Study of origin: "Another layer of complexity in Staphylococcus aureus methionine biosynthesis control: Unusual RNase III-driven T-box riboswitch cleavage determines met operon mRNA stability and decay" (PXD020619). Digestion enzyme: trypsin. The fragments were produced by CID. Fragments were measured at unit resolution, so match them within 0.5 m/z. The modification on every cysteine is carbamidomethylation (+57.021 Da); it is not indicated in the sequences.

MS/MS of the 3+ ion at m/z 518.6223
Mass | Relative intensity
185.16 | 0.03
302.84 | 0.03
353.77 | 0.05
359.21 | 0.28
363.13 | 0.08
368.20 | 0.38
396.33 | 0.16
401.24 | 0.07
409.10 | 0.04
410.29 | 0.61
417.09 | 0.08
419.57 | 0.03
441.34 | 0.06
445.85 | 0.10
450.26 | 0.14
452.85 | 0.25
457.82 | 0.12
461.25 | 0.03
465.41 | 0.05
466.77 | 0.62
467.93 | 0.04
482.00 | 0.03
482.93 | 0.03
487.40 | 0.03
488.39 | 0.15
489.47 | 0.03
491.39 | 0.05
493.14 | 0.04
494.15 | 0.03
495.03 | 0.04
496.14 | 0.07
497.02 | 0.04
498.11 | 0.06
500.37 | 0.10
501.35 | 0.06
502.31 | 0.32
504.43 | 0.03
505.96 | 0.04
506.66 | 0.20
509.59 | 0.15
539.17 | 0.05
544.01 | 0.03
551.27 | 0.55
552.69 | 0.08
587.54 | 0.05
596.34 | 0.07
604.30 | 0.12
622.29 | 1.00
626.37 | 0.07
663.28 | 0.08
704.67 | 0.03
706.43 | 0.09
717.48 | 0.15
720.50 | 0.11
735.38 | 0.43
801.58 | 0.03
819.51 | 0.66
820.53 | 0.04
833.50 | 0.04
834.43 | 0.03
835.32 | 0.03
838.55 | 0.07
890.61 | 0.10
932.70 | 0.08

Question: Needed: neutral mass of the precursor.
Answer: Multiplying (m/z − 1.00728) by 3 gives a neutral mass of 1552.845 Da.

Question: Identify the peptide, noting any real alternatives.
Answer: ITHLPTGVIATSSEK
How sure: confident, 99%
Lower-ranked matches: none

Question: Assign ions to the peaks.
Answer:
359.21 → y7-18^2
363.13 → y3
368.20 → y7^2
410.29 → b8^2
450.26 → y4
457.82 → b9-18^2
465.41 → b4
466.77 → b9^2
502.31 → b10^2
551.27 → y5
596.34 → b12^2
604.30 → y6-18
622.29 → y6
663.28 → b6
720.50 → b7
735.38 → y7
819.51 → b8
820.53 → b8 iso1
932.70 → b9

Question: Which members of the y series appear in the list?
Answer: y3, y4, y5, y6 and y7.

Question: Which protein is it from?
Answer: Peptide chain release factor 1 (prfA, A6QIW2), residues 244 to 258.